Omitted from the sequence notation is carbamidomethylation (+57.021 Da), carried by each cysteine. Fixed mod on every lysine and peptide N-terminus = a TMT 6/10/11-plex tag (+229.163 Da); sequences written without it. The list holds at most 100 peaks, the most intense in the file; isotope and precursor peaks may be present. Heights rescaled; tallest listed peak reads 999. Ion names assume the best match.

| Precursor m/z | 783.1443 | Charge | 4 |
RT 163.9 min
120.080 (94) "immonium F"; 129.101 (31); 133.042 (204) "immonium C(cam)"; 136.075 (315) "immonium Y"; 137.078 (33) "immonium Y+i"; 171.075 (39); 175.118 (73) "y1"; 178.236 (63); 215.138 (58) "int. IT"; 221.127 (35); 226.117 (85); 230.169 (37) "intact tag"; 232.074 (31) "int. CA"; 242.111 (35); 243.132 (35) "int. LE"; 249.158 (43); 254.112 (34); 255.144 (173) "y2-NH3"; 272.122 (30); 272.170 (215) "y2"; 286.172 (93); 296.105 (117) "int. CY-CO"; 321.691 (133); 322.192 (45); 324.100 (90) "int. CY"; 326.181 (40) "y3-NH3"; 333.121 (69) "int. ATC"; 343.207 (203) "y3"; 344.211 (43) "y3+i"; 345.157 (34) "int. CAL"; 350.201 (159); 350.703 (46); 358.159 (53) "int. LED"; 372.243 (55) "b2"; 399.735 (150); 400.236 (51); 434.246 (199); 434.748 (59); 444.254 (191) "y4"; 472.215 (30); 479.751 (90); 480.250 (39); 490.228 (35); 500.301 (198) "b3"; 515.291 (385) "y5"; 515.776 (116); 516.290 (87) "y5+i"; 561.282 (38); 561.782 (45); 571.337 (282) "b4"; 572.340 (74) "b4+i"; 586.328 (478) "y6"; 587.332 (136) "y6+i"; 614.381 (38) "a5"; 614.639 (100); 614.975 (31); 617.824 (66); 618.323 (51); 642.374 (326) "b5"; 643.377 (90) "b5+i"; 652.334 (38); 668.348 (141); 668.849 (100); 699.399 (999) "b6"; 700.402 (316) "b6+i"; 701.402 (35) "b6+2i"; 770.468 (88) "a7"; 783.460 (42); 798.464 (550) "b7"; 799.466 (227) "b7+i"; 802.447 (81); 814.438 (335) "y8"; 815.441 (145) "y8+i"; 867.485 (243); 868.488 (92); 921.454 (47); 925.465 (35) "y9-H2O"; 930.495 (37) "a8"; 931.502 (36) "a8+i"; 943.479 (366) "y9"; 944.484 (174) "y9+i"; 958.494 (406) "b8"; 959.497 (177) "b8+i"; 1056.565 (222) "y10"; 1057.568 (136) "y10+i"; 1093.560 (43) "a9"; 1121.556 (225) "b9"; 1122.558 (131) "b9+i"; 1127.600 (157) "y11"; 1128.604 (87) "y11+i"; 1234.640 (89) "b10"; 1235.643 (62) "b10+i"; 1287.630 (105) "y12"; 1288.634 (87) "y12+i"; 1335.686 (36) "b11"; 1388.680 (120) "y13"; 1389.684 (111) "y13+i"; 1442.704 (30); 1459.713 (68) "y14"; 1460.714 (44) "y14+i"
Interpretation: AAQAAGVCYITSTFATCALEDIAATAPR, 99%
Molecular formula: C132[13C]4H218N35[15N]O44S2; Theoretical neutral mass: 3128.5474 Da; Precursor error: +0.2 ppm; Bond coverage: 23 of 27; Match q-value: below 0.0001; Taxon: Felis catus; Observed mass: 3128.548 Da

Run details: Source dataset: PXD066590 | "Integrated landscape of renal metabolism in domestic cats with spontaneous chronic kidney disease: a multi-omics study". Species: Felis catus. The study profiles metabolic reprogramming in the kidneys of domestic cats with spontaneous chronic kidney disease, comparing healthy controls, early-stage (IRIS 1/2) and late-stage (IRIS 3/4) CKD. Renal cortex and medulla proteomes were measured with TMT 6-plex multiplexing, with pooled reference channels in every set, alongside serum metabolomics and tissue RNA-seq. The sample: material: kidney cortex. Proteolysis: trypsin. Instrument used: Orbitrap Fusion Lumos.